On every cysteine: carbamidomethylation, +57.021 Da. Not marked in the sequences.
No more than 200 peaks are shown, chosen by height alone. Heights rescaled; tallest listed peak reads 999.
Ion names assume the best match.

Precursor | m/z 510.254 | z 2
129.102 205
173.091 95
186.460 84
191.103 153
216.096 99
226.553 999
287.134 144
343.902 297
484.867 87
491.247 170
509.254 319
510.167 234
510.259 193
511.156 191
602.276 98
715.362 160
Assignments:
191.103 → y2
602.276 → b5
715.362 → b6
173.091 → y2-18
287.134 → y3-18
Call: KSEEQLNTA
Match confidence: good, 90%
Modified residues: none
Formula: C41H70N12O18
Matched intensity: 18%
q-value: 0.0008
Peptide ends: one end was not made by the enzyme
Order taken from the database: K1-Q5, T8-A9

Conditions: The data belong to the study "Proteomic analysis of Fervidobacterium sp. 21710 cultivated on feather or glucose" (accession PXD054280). Peptides were generated by digestion with trypsin. Note that the instrument was Orbitrap Exploris 480.